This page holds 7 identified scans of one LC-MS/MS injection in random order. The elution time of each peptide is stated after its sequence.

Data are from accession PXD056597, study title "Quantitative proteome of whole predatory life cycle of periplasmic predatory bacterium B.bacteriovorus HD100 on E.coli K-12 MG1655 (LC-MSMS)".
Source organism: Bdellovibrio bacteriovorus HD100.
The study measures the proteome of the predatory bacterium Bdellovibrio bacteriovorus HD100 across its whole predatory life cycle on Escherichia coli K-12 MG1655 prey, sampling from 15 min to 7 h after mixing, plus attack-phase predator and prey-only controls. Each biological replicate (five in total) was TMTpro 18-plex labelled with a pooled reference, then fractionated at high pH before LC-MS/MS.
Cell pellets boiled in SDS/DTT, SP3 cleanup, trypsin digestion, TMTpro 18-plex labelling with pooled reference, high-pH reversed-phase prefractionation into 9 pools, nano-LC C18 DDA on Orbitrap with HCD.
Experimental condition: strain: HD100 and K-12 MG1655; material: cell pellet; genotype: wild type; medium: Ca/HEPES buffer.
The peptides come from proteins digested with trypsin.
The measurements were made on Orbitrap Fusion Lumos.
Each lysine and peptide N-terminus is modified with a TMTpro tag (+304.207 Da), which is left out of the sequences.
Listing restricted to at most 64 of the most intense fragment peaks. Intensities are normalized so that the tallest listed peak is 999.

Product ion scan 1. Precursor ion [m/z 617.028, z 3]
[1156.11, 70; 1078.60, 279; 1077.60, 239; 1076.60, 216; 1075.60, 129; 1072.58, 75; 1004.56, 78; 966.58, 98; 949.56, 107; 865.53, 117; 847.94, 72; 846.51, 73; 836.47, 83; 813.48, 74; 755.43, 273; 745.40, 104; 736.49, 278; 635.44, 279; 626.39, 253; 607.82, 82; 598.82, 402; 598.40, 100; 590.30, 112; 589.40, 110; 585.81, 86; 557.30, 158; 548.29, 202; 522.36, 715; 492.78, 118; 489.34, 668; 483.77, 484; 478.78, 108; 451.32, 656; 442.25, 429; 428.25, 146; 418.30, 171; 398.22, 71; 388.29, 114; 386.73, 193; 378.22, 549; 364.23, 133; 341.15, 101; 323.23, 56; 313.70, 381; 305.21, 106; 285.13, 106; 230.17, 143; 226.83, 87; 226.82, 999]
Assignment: LAHEQTETLAK
How sure: firm, 99%
Other possibilities: n/a
What each peak is: 305.21 (whole tag); 313.70 (b3^2); 378.22 (b4^2); 418.30 (b1); 442.25 (b5^2); 451.32 (y1); 483.77 (b6-H2O^2); 489.34 (b2); 492.78 (b6^2); 522.36 (y2); 548.29 (b7-H2O^2); 557.30 (b7^2); 598.40 (a3); 598.82 (b8-H2O^2); 607.82 (b8^2); 626.39 (b3); 635.44 (y3); 736.49 (y4); 755.43 (b4); 865.53 (y5); 949.56 (y6-NH3); 966.58 (y6)
Recorded at 48.6 min

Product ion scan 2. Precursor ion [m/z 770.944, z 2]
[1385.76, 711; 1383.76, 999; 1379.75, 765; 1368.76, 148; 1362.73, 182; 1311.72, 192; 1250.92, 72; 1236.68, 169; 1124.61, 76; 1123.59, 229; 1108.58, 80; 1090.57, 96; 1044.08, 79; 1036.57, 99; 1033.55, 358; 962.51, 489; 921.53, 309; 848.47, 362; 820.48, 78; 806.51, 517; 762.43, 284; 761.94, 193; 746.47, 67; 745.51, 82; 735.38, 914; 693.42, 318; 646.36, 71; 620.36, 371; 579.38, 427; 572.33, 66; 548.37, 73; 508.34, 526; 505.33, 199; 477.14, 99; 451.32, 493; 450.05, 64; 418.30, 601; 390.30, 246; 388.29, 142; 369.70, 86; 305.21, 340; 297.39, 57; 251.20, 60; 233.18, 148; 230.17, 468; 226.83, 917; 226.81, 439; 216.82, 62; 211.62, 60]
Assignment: LSDDLNAGK
How sure: firm, 99%
Other possibilities: n/a
What each peak is: 305.21 (whole tag); 390.30 (a1); 418.30 (b1); 451.32 (y1); 505.33 (b2); 508.34 (y2); 579.38 (y3); 620.36 (b3); 693.42 (y4); 735.38 (b4); 761.94 (precursor-H2O^2); 762.43 (precursor-NH3^2); 806.51 (y5); 820.48 (a5); 848.47 (b5); 921.53 (y6); 962.51 (b6); 1033.55 (b7); 1036.57 (y7); 1090.57 (b8); 1123.59 (y8)
Recorded at 56.8 min

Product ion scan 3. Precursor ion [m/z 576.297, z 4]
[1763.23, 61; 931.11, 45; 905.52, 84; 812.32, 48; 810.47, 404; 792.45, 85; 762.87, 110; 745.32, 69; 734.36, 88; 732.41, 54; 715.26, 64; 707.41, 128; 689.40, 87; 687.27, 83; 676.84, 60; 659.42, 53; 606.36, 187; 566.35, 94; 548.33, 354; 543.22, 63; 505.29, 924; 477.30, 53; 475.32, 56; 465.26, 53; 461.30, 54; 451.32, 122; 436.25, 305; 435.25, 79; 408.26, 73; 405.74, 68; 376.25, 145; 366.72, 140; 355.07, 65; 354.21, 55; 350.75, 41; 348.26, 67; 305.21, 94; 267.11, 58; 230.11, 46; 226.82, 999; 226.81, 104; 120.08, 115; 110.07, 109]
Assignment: MLGTAGDFEEHPFDK
How sure: firm, 99%
Other possibilities: n/a
What each peak is: 110.07 (Imm-H); 120.08 (Imm-F); 267.11 (internal EH); 305.21 (whole tag); 405.74 (y4^2); 408.26 (a1); 436.25 (b1); 451.32 (y1); 465.26 (y5-H2O^2); 543.22 (internal FEEH); 548.33 (y2-H2O); 566.35 (y2); 606.36 (b3); 676.84 (y8^2); 689.40 (b4-H2O); 707.41 (b4); 734.36 (y9^2); 762.87 (y10^2); 810.47 (y4)
Recorded at 72.9 min

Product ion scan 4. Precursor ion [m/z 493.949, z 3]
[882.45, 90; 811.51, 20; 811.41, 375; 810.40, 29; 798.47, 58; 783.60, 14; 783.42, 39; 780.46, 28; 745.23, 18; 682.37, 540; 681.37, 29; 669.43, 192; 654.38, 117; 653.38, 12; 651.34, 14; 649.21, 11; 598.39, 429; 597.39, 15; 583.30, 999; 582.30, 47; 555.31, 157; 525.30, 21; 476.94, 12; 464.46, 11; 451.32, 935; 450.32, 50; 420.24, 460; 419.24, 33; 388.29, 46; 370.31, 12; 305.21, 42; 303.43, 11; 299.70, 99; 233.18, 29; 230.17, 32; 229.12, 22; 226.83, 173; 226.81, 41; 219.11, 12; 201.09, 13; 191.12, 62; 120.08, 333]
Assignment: DYVEAFK
How sure: firm, 99%
Other possibilities: n/a
What each peak is: 120.08 (Imm-F); 191.12 (internal AF-CO); 201.09 (internal EA); 219.11 (internal AF); 229.12 (internal VE); 299.70 (y2^2); 305.21 (whole tag); 420.24 (b1); 451.32 (y1); 555.31 (a2); 583.30 (b2); 598.39 (y2); 654.38 (a3); 669.43 (y3); 682.37 (b3); 780.46 (y4-H2O); 783.42 (a4); 798.47 (y4); 811.41 (b4); 882.45 (b5)
Recorded at 67.2 min

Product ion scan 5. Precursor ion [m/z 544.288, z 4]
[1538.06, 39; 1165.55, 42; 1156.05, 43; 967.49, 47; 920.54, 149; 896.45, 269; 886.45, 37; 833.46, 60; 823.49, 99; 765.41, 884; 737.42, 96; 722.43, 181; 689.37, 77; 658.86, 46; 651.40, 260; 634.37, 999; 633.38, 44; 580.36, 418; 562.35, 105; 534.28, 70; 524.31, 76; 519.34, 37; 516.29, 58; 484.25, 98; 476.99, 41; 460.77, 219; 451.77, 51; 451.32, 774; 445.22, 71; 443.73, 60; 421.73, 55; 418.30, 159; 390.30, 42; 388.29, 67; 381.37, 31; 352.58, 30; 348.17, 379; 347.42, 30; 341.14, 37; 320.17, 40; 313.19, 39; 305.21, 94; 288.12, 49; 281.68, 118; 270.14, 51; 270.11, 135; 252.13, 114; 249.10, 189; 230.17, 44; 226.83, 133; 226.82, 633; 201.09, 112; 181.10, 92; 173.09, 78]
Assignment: ITDMMAESAPTAAEK
How sure: firm, 99%
Other possibilities: n/a
What each peak is: 173.09 (internal TA); 201.09 (internal AE); 252.13 (internal APT-H2O); 270.11 (internal AES-H2O); 270.14 (internal APT); 281.68 (y2-H2O^2); 288.12 (internal AES); 305.21 (whole tag); 390.30 (a1); 418.30 (b1); 451.32 (y1); 451.77 (y6-H2O^2); 460.77 (y6^2); 519.34 (b2); 562.35 (y2-H2O); 580.36 (y2); 633.38 (y3-H2O); 634.37 (b3); 651.40 (y3); 722.43 (y4); 737.42 (a4); 765.41 (b4); 823.49 (y5); 896.45 (b5); 920.54 (y6); 967.49 (b6); 1165.55 (b8-H2O)
Recorded at 70.6 min

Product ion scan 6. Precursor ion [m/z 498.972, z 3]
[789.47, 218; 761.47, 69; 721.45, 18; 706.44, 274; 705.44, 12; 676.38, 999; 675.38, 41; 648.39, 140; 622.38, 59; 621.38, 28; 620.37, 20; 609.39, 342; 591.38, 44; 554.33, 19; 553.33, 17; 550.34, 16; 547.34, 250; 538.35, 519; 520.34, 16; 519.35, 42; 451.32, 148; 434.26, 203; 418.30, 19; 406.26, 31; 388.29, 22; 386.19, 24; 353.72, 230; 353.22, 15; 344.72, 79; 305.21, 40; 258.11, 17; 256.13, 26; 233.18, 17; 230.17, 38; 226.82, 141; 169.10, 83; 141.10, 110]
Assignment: ELEIPASK
How sure: firm, 99%
Other possibilities: n/a
What each peak is: 141.10 (internal PA-CO); 169.10 (internal PA); 256.13 (internal PAS); 305.21 (whole tag); 344.72 (y4-H2O^2); 353.72 (y4^2); 406.26 (a1); 434.26 (b1); 451.32 (y1); 519.35 (a2); 520.34 (y2-H2O); 538.35 (y2); 547.34 (b2); 591.38 (y3-H2O); 609.39 (y3); 648.39 (a3); 676.38 (b3); 706.44 (y4); 761.47 (a4); 789.47 (b4)
Recorded at 62.4 min

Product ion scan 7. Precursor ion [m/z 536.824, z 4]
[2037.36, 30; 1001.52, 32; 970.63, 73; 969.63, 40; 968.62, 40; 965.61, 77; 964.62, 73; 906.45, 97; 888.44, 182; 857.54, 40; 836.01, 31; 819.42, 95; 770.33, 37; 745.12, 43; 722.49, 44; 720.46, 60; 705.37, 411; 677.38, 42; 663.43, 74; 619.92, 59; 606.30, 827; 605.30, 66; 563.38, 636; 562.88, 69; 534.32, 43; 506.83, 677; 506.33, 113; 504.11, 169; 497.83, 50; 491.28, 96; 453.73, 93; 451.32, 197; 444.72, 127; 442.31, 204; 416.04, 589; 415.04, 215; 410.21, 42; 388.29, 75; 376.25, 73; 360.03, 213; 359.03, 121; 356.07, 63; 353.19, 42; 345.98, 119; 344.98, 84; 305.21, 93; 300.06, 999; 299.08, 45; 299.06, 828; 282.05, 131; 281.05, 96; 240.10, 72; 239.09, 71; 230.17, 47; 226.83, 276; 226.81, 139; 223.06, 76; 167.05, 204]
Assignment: ADDVNSLIEKK
How sure: firm, 99%
Other possibilities: n/a
What each peak is: 305.21 (whole tag); 376.25 (b1); 442.31 (y2^2); 451.32 (y1); 491.28 (b2); 497.83 (y3-H2O^2); 506.83 (y3^2); 563.38 (y4^2); 606.30 (b3); 619.92 (y5^2); 663.43 (y6^2); 677.38 (a4); 705.37 (b4); 720.46 (y7^2); 819.42 (b5); 888.44 (b6-H2O); 906.45 (b6); 1001.52 (b7-H2O)
Recorded at 65.2 min